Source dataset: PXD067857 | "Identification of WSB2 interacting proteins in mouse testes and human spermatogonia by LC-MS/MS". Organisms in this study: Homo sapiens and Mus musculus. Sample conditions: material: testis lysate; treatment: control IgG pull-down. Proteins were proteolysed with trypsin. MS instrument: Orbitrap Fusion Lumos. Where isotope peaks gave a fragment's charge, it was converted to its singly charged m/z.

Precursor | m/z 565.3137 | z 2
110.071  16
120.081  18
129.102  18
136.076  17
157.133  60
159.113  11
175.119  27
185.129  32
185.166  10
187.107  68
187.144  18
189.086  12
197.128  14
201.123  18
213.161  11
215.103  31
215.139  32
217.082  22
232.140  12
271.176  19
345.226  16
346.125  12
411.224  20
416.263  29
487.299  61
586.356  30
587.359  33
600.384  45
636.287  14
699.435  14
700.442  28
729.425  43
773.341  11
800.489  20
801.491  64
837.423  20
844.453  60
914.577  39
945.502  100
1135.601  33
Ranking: {"ALTDELAALGR": 0.99}
PTMs: none
Backbone bonds with an ion: 9 of 10
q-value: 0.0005
Source protein: Estradiol 17-beta-dehydrogenase 11 (Hsd17b11, Q9EQ06)
Location: 198-208
Observed mass: 1128.613 Da
Order taken from the database: A1-L2
Marked peaks: 945.50 (y9); 487.30 (y5); 844.45 (y8); 157.13 (a2); 600.38 (y6); 729.43 (y7); 185.13 (b2); 215.14 (int. LT); 416.26 (y4); 175.12 (y1); 217.08 (int. TD); 187.14 (int. LT-CO); 345.23 (y3); 197.13 (int. LT-H2O); 346.13 (int. TDE); 189.09 (int. TD-CO); 232.14 (y2)